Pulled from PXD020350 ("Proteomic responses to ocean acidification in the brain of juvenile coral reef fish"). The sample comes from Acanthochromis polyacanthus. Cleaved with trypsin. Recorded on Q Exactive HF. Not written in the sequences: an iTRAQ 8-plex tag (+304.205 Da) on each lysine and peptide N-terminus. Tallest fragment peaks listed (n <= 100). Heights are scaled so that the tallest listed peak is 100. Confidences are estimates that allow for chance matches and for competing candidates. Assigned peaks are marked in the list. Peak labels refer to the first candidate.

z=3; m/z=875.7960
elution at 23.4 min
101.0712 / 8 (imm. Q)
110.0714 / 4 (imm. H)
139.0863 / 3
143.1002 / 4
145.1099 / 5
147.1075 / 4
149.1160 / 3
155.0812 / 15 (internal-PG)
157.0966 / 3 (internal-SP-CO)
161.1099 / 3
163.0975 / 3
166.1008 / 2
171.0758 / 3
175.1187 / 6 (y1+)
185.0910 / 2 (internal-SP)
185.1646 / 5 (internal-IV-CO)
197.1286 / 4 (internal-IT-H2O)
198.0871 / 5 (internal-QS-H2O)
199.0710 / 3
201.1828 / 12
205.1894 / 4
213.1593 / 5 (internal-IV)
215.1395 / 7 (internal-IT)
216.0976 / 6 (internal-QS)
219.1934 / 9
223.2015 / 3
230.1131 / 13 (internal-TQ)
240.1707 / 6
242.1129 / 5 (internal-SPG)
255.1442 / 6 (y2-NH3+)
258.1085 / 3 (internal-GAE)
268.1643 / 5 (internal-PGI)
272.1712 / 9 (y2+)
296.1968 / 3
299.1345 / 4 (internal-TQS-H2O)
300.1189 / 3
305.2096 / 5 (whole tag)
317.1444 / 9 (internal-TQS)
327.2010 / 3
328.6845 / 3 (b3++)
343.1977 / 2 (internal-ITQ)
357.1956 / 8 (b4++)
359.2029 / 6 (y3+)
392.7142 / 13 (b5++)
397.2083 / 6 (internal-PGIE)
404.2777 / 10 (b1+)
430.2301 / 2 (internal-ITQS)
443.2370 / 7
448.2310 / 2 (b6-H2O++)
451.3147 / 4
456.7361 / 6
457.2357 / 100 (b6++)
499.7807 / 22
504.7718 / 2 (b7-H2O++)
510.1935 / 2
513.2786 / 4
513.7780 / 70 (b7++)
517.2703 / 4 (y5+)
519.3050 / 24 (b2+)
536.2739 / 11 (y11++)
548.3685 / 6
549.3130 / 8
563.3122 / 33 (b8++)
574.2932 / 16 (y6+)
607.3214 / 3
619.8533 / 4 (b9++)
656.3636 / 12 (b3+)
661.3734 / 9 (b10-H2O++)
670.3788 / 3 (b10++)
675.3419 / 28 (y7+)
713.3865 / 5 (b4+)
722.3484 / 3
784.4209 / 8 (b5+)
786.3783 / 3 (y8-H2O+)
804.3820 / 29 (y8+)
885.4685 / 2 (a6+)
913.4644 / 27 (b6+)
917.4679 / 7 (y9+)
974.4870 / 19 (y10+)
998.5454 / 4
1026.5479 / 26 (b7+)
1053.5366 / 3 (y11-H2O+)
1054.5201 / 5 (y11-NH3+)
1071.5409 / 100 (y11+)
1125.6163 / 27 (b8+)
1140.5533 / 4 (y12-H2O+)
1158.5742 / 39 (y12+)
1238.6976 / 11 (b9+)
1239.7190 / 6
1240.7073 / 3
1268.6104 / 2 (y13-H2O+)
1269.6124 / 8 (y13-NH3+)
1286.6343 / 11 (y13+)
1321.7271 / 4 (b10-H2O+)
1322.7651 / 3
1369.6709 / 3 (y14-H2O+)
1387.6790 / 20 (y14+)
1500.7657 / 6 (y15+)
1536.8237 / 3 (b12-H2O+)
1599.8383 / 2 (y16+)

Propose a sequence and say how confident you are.
VDHGAEIVITQSPGIETGGTSPR - 0.99

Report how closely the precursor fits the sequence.
Error in ppm: -1.9 (calculated m/z 875.7977).

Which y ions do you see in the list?
y1, y2, y3, y5, y6, y7, y8, y9, y10, y11, y12, y13, y14, y15 and y16.

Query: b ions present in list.
b1, b2, b3, b4, b5, b6, b7, b8, b9 and b10.